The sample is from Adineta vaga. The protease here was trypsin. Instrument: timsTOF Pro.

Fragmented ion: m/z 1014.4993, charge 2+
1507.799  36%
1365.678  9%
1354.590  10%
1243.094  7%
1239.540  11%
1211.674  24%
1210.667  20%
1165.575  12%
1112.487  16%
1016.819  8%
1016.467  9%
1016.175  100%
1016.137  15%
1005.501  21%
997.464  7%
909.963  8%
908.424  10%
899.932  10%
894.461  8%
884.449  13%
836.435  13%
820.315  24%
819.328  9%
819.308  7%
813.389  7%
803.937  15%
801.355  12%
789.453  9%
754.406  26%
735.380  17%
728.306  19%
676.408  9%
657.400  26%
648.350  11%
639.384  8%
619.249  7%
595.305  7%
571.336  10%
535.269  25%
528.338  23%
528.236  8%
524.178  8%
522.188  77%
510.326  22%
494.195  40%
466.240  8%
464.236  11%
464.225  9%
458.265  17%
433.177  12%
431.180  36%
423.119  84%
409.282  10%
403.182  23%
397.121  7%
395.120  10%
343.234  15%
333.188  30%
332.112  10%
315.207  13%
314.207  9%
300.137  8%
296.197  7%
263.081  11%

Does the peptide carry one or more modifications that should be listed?
Yes: carbamidomethylation on C10.

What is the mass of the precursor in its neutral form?
2026.984 Da, found by subtracting 1.00728 from the m/z and multiplying the difference by 2.

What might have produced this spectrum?
VLTLTFNQDC[+57.0215]TSLAMGTR
Posterior probability: 0.99

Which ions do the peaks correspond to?
296.197  b3-H2O
314.207  b3
333.188  y3
409.282  b4-H2O
464.225  y4
510.326  b5-H2O
528.338  b5
535.269  y5
648.350  y6
657.400  b6-H2O
735.380  y7
789.453  b7
801.355  y14++
836.435  y8
908.424  y16++
1005.501  parent-H2O++
1239.540  y11

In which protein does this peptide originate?
WD repeat domain phosphoinositide-interacting protein 2 (XAT740_LOCUS28552, A0A815DE46, Adineta ricciae), residues 35 to 52 (other genes whose proteins hold it: 10).

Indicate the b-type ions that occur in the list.
b3, b5 and b7.

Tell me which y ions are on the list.
y3, y4, y5, y6, y7, y8, y11, y14 and y16.